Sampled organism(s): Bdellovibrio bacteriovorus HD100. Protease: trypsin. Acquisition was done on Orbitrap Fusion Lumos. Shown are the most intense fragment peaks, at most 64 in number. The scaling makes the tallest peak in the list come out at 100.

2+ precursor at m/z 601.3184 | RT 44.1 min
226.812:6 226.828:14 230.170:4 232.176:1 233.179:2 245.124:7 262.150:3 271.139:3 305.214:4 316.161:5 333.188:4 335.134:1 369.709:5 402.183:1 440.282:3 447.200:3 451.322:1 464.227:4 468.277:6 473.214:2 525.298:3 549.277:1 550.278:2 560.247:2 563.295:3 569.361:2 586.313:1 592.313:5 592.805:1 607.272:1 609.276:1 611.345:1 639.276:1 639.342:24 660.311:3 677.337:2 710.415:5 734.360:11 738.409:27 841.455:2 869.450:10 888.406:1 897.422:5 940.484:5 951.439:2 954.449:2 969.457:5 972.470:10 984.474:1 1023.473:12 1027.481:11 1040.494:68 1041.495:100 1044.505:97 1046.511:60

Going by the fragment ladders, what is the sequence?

The precursor ion (m/z 601.3184, charge 2+) has a neutral mass of 1200.622 Da.

y series, read from the C-terminus, starting from water plus a proton (19.018):
y2 262.150: +243.132 = perhaps R + S (order unknown)
y3 333.188: +71.038 = A
y4 464.227: +131.039 = M
y5 563.295: +99.068 = V
y6 677.337: +114.042 = N
y7 734.360: +57.023 = G
Going from the last y ion to the whole peptide (MH+): 467.27 = Y with the terminal +304.21

b ladder, starting at 1.007 for a proton, read from the N-terminus:
b1 468.277: +467.270 = Y with the terminal +304.21
b2 525.298: +57.021 = G
b3 639.342: +114.044 = N
b4 738.409: +99.067 = V
b5 869.450: +131.041 = M
b6 940.484: +71.034 = A
The last b ion falls 243.13 short of MH+ minus water, which corresponds to perhaps R + S (order unknown)

Together the steps give (+304.21)-YGNVMA<243.132>, with each open stretch written as its mass.

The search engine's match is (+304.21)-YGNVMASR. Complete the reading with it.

Gap 243.132 -> SR (243.133)
Calculated mass 1200.625 Da; observed 1200.622 Da.

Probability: 0.99
Assigned peaks:
738.409: b4
639.342: b3
734.360: y7
869.450: b5
245.124: y2-17
468.277: b1
940.484: b6
592.313: parent-18(2+)
316.161: y3-17
710.415: a4
305.214: tag ion
464.227: y4
333.188: y3
440.282: a1
660.311: y6-17
262.150: y2
563.295: y5
525.298: b2
271.139: int GNV
447.200: y4-17
677.337: y6
841.455: a5
592.805: parent-17(2+)
611.345: a3
402.183: int GNVM